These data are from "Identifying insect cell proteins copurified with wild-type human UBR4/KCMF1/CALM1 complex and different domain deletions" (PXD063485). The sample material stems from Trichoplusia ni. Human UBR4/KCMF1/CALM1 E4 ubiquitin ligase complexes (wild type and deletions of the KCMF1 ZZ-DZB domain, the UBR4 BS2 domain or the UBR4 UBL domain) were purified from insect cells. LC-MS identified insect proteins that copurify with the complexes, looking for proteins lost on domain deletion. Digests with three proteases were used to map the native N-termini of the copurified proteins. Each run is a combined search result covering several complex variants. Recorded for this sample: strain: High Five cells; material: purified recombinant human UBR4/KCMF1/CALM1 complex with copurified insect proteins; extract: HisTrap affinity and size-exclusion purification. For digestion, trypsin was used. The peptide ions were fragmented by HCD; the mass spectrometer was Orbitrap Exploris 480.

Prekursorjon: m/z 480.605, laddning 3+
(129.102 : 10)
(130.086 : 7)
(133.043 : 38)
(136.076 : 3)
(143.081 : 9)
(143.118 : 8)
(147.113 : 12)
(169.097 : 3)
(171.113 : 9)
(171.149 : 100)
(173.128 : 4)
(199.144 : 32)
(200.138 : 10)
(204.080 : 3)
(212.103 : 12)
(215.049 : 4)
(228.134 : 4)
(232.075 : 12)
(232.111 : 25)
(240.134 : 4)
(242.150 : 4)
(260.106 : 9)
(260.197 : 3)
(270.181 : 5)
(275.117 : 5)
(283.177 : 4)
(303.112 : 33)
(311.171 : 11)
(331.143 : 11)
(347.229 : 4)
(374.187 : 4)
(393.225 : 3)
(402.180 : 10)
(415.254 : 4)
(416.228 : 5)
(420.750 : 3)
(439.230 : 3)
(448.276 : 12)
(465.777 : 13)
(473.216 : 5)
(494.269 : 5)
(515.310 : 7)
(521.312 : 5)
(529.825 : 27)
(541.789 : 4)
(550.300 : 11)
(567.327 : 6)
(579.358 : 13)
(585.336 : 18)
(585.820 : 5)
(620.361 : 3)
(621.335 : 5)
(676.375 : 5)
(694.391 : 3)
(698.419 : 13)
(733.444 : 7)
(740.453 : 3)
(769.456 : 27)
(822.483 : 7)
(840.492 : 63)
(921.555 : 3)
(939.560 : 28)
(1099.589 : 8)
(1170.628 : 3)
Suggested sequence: VVAAC(+57.02)VAALHTSLK
Estimated probability: 99%
Matched intensity: 77%
Cleavages seen: 12 of 13
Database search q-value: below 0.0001
Taxon: Trichoplusia ni
Interpreted peaks: 147.113 y1, 260.197 y2, 347.229 y3, 448.276 y4, 585.336 y5, 698.419 y6, 769.456 y7, 840.492 y8, 420.750 y8(2+), 939.560 y9, 1099.589 y10, 550.300 y10(2+), 1170.628 y11, 585.820 y11(2+), 621.335 y12(2+), 199.144 b2, 270.181 b3, 129.102 y1-H2O, 130.086 y1-NH3, 567.327 y5-H2O, 822.483 y8-H2O, 921.555 y9-H2O, 541.789 y10-NH3(2+), 171.149 a2, 143.081 int. AA, 143.118 int. VA-CO, 171.113 int. VA, 204.080 int. AC(+57.02)-CO, 232.075 int. AC(+57.02), 232.111 int. C(+57.02)V-CO, 242.150 int. VAA, 260.106 int. C(+57.02)V, 303.112 int. AAC(+57.02), 331.143 int. AC(+57.02)V, 393.225 int. AALH, 402.180 int. VAAC(+57.02), 439.230 int. LHTS, 133.043 imm C(cam)